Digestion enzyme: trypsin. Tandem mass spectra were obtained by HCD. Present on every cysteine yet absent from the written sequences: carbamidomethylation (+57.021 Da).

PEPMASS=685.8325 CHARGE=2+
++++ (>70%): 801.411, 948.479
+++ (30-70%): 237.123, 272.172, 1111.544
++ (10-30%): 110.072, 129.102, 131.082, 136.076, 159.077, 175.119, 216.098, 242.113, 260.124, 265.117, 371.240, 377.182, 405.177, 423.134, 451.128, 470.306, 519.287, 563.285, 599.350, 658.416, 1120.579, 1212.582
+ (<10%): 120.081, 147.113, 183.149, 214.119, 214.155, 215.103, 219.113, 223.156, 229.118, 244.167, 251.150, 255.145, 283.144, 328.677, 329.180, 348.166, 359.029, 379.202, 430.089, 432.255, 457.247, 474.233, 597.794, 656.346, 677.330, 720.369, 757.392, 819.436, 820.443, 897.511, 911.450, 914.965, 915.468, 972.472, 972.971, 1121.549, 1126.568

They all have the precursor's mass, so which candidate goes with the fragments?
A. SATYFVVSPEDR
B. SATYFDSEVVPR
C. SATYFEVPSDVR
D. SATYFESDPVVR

B fits best.

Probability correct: 99%
Explained peaks:
m/z 175.119: y1
m/z 272.172: y2
m/z 371.240: y3
m/z 470.306: y4
m/z 599.350: y5
m/z 801.411: y7
m/z 948.479: y8
m/z 1111.544: y9
m/z 1212.582: y10
m/z 159.077: b2
m/z 260.124: b3
m/z 255.145: y2-NH3
m/z 597.794: y10-H2O 2+
m/z 242.113: b3-H2O
m/z 405.177: b4-H2O
m/z 131.082: a2
m/z 229.118: EV internal
m/z 237.123: TY-CO internal
m/z 265.117: TY internal
m/z 120.081: immonium F
m/z 136.076: immonium Y